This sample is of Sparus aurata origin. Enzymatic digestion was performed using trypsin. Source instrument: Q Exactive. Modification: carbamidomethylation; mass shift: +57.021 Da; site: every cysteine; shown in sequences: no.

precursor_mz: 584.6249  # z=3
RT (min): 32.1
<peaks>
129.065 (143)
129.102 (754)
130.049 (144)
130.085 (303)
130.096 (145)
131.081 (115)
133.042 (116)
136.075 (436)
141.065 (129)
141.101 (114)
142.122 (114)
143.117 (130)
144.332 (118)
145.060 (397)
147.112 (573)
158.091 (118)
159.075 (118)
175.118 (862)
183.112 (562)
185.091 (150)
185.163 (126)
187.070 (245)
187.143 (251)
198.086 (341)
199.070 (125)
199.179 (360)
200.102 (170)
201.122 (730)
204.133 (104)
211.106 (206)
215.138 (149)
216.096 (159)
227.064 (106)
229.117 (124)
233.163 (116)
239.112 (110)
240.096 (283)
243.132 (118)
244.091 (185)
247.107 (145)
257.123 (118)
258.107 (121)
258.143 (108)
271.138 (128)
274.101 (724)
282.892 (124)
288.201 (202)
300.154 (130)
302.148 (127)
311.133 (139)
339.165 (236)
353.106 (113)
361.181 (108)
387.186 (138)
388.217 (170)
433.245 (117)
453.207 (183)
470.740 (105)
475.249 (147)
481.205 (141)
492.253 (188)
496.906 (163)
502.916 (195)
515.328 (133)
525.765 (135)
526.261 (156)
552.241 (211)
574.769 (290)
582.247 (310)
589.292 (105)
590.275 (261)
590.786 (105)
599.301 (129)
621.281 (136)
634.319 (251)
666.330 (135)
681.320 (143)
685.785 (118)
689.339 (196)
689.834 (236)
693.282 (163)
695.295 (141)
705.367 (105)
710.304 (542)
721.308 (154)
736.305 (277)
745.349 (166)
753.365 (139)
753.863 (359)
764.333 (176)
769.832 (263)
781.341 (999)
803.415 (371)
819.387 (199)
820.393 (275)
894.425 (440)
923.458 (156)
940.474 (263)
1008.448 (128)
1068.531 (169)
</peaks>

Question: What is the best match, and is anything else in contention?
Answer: EVQQAQQHCQNLLR
Estimated confidence: 99%
Alternative assignments: none found

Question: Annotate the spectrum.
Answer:
133.042 imm C(cam)
158.091 y1-NH3
175.118 y1
201.122 a2
211.106 b2-H2O
229.117 b2
288.201 y2
339.165 b3-H2O
470.740 y7^2+
515.328 y4
526.261 y8-NH3^2+
634.319 y10^2+
689.834 y11-NH3^2+
753.863 y12-NH3^2+
803.415 y6
940.474 y7
1068.531 y8

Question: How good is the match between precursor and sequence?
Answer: Error in ppm: -0.2 (calculated m/z 584.6250).

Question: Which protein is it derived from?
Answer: Microtubule actin crosslinking factor 1 (MACF1, A0A671XAU9), residues 979 to 992.

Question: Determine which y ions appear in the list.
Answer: y1, y2, y4, y6, y7, y8 and y10.